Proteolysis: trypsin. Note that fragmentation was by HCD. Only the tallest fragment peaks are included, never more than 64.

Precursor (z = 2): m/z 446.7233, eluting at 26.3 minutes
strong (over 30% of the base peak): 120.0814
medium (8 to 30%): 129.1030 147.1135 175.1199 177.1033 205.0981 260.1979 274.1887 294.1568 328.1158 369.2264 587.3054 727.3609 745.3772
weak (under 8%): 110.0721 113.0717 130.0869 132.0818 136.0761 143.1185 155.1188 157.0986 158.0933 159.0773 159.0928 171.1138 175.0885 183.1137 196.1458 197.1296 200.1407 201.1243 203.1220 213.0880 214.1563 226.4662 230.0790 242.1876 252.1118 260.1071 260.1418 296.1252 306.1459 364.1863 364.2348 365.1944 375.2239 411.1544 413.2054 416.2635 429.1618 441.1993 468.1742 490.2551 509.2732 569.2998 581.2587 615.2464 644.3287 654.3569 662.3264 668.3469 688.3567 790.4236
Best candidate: FGTPDDLK (prob. 99%)
Theoretical neutral mass: 891.4338 Da | Precursor mass error: -2.0 ppm | Explained intensity: 66% | Cleavages seen: 7 of 7 | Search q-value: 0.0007 | Precursor neutral mass: 891.432 Da
Fragment matches:
120.08 → immonium F
587.31 → y5
328.12 → int. PDD
205.10 → b2
260.20 → y2
129.10 → y1-18
147.11 → y1
745.38 → y7
177.10 → a2
294.16 → y5^2
727.36 → y7-18
130.09 → y1-17
375.22 → y3
490.26 → y4
364.19 → y7-18^2
441.20 → int. PDDL
688.36 → y6
213.09 → int. PD
569.30 → y5-18
306.15 → b3
429.16 → int. TPDD
159.08 → int. GT
242.19 → y2-18
615.25 → b6-18